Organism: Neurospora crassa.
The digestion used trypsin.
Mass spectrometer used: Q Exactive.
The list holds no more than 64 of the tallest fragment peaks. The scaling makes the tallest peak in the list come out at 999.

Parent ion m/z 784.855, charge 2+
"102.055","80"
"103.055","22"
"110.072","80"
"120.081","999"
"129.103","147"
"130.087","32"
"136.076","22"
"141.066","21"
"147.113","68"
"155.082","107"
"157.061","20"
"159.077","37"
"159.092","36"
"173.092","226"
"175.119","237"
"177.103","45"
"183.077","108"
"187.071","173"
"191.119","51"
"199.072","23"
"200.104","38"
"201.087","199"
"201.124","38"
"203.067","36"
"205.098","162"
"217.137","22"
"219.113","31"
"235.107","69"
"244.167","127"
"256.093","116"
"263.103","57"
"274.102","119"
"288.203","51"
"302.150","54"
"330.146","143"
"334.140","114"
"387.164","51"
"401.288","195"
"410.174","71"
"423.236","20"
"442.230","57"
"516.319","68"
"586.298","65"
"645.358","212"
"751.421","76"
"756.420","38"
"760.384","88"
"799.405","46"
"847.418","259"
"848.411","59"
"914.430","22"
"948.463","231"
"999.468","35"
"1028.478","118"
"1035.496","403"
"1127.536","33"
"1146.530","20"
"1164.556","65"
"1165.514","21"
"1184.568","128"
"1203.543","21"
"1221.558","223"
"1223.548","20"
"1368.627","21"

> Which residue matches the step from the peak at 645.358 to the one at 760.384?
A residue mass of 115.027, that of aspartate (D), matches the observed gap of 115.026.

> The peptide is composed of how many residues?
14 residues long.

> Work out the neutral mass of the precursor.
First m/z − 1.00728, then × 2: 1567.695 Da.

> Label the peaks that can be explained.
ion	m/z
a1	102.055
imm. F	120.081
int GE-CO	159.077
a2	173.092
y1	175.119
int FG-CO	177.103
b2-H2O	183.077
int GE	187.071
int AF-CO	191.119
b2	201.087
int SD	203.067
int FG	205.098
int AF	219.113
int GES-H2O	256.093
int GES	274.102
y2	288.203
b3-H2O	330.146
int FGE	334.140
b4-H2O	387.164
y3	401.288
y4	516.319
y5	645.358
y6	760.384
y7	847.418
y8	948.463
y9	1035.496
y10-H2O	1146.530
y11-H2O	1203.543
y11	1221.558
y12	1368.627

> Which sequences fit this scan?
EAFGESTSDEDLLR
Probability: 99%

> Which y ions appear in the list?
y1, y2, y3, y4, y5, y6, y7, y8, y9, y11 and y12.

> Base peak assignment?
m/z 120.081 is labelled imm. F, which refers to the immonium ion of phenylalanine.

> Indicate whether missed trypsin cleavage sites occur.
No site was missed.